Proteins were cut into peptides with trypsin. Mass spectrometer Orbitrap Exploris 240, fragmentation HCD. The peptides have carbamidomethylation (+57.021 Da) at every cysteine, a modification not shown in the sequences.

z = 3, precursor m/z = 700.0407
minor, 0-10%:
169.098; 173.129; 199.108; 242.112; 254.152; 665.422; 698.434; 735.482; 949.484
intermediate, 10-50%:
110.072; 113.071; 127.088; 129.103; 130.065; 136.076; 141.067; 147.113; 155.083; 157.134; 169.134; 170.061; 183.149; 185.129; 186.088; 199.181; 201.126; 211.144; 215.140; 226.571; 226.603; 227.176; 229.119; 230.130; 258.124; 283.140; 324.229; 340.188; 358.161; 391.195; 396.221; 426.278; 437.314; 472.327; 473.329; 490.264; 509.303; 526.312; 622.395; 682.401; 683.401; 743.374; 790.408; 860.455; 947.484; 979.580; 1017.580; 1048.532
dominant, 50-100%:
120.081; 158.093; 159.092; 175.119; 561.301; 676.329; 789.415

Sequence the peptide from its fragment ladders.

Precursor record: m/z 700.0407 | charge 3+ | neutral mass 2097.100 Da.

y series, reading in from the C-terminus, initial value water plus a proton (19.018):
y1 175.119: +156.101 = R
y3 391.195: +216.076 = a gap that fits D + T, or E + S (order open)
y4 490.264: +99.069 = V
y5 561.301: +71.037 = A
y6 676.329: +115.028 = D
y7 789.415: +113.086 = L/I
y8 860.455: +71.040 = A
y9 947.484: +87.029 = S
y10 1048.532: +101.048 = T
Intact peptide (MH+) less the final y ion: 1049.58 = residues not identified by this step

b series (read from the N-terminus; start 1.007, a proton):
b2 186.088: +185.081 = a gap that fits A + N, or G + Q (order open)
b3 283.140: +97.052 = P
b4 396.221: +113.081 = L/I
b5 509.303: +113.082 = L/I
b6 622.395: +113.092 = L/I
b7 735.482: +113.087 = L/I

Between the cleavages of b 735.482 and y 1048.532, by the precursor mass: 315.10 = residues not identified by this step

Result: (185.081 Da)PLLLL(315.10 Da)TSALDAV(216.076 Da)R, incomplete where a mass is shown. Any L could be I.

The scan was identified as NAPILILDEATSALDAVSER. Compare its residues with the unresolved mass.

185.081 = NA (calculated 185.080)
315.10 = DEA (calculated 315.107)
216.076 = SE (calculated 216.075)
Total: 2097.095 Da calculated, 2097.100 Da from the precursor.

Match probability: 99%
Annotation: {"175.119": "y1", "391.195": "y3", "490.264": "y4", "561.301": "y5", "676.329": "y6", "789.415": "y7", "860.455": "y8", "947.484": "y9", "1048.532": "y10", "186.088": "b2", "283.140": "b3", "396.221": "b4", "509.303": "b5", "622.395": "b6", "735.482": "b7", "158.093": "a2", "324.229": "int PIL", "358.161": "int LDE", "437.314": "int PILI", "665.422": "int PILILD"}